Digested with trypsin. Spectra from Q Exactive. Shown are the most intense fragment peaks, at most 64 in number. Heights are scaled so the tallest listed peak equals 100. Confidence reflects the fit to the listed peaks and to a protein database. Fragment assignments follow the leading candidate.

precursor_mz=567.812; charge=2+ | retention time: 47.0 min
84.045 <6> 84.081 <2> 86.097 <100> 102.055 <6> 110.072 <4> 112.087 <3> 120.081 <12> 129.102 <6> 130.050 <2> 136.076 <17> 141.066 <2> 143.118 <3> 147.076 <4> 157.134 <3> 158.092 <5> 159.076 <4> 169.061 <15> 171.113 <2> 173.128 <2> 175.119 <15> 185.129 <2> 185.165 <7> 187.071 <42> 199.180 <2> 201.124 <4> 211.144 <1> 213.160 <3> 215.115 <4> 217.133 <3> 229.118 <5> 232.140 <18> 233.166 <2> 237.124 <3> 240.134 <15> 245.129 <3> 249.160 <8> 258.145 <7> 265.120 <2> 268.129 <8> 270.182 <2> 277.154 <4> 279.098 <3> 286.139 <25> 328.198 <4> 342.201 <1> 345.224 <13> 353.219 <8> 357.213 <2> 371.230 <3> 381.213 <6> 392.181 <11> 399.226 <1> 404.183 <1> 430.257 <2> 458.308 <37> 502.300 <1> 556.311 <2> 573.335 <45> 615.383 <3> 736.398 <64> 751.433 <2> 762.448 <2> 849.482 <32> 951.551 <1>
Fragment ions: y1 +R at 175.119 | y2 +G at 232.140 | y3 +L at 345.224 | y4 +L at 458.308 | y5 +D at 573.335 | y6 +Y at 736.398 | y7 +L at 849.482 | b2 +EG at 187.071 | b3 +V at 286.139 | b4 +L at 399.226 | y1-NH3 at 158.092 | y2-NH3 at 215.115 | y3-NH3 at 328.198 | y5-NH3 at 556.311 | b2-H2O at 169.061 | b3-H2O at 268.129 | b4-H2O at 381.213 | a1 at 102.055 | a2 at 159.076 | a3 at 258.145 | a4 at 371.230 | int. LG-CO at 143.118 | int. LG at 171.113 | int. VL-CO at 185.165 | int. DL-CO at 201.124 | int. VL at 213.160 | int. DL at 229.118 | int. LY-CO at 249.160 | int. GVL at 270.182 | int. LY at 277.154 | int. YD at 279.098 | int. DLL at 342.201 | int. LYD at 392.181 | E-H2O immonium at 84.045 | L/I immonium at 86.097 | R-NH3 immonium at 112.087 | Y immonium at 136.076
ID: EGVLYDLLGR
Confidence: 99%
Mods: none; Explained intensity: 85%; Neutral mass: 1133.609 Da